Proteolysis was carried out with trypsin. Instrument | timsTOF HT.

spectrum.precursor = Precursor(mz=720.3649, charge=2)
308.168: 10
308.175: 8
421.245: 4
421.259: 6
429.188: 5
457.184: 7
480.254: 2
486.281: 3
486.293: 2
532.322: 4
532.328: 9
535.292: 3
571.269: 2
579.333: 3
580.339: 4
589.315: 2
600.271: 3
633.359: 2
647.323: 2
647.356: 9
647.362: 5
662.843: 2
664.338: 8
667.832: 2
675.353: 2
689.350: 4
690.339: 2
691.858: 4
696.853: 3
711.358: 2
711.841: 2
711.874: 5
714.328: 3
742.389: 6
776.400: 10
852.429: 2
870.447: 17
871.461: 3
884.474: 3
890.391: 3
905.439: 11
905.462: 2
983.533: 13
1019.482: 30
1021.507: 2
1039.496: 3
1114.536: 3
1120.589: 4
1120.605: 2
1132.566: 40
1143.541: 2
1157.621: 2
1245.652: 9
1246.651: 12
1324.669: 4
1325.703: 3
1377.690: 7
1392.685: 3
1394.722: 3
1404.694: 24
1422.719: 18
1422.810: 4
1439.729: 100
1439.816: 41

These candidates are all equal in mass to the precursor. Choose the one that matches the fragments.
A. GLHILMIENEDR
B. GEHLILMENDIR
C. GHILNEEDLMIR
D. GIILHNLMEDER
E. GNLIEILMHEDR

C: GHILNEEDLMIR.

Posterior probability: 0.90
Annotation: 532.328 is y4, 647.356 is y5, 776.400 is y6, 905.439 is y7, 1019.482 is y8, 1132.566 is y9, 1245.652 is y10, 691.858 is y11^2, 308.168 is b3, 421.259 is b4, 535.292 is b5, 664.338 is b6, 1021.507 is b9, 647.323 is b6-NH3, 890.391 is b8-H2O, 711.358 is p-H2O^2, 1439.729 is p, 1246.651 is y10 13C